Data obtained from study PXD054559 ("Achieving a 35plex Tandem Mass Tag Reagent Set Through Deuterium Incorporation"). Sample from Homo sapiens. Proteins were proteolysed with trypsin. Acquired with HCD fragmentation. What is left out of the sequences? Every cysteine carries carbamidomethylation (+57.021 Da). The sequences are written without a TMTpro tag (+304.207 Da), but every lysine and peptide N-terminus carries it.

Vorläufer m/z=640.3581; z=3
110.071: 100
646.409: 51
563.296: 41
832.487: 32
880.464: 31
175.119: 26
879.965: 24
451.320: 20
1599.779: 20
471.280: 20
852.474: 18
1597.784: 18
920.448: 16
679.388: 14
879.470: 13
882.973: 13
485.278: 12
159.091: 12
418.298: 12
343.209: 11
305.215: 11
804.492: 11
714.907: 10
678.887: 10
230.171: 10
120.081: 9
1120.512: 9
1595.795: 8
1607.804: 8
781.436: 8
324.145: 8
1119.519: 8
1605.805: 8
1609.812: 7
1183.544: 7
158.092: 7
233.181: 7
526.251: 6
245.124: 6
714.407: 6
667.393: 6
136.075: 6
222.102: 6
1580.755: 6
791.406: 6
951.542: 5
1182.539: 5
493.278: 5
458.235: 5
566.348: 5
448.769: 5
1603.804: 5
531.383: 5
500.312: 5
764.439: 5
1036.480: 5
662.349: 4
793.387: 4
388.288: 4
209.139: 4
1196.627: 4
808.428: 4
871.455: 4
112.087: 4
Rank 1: KFDELDAVMSR
Match probability: 99%
Modifications: only the fixed ones
Molecular formula: C72[13C]14H141N17[15N]4O25S
Share of listed intensity explained: 24%
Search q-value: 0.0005
Source protein: MARVEL domain-containing protein 2 (MARVELD2, Q8N4S9)
Position in protein: 482-492
Protein's organism: Homo sapiens
Measured neutral mass: 1918.052 Da
Order not fixed by the main ion series: F2-D3, L5-D6, V8-S10
Annotation: y5 563.296, y1 175.119, y8 920.448, b6 2+ isotope 679.388, tag ion 305.215, b7 2+ isotope 714.907, b6 2+ 678.887, imm F 120.081, y10 isotope 1183.544, y1-NH3 158.092, y2-NH3 245.124, b7 2+ 714.407, y7 791.406, y10 1182.539, b3 2+ 500.312, imm R-NH3 112.087